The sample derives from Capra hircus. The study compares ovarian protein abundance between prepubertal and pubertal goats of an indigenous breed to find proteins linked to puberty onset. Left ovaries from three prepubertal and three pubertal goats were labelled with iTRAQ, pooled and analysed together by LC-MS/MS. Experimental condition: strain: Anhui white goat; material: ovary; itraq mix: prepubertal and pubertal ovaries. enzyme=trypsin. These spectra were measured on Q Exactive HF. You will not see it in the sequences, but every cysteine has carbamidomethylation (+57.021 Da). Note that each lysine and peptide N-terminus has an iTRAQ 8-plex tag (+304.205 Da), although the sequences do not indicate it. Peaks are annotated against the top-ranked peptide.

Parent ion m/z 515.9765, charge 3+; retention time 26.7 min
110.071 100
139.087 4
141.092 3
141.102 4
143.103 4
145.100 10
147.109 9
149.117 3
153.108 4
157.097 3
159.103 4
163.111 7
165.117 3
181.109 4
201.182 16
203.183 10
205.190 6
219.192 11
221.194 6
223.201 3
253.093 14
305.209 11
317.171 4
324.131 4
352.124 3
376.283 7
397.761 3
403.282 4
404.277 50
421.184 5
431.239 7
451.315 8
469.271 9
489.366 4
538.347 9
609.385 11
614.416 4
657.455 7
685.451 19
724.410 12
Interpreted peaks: 110.071 immonium H, 253.093 int HD, 305.209 whole tag, 324.131 int AHD, 376.283 a1, 404.277 b1, 421.184 int PAHD, 431.239 y5++, 451.315 y1, 469.271 b6++, 489.366 a2, 538.347 y2, 609.385 y3, 614.416 b3, 657.455 a4, 685.451 b4, 724.410 y4
Plausible peptides:
#1 VLPAHDASK, probability 99%
Molecular formula: C55[13C]14H116N18[15N]2O19; Theoretical neutral mass: 1544.9136 Da; Precursor error: -3.8 ppm; Measured neutral mass: 1544.908 Da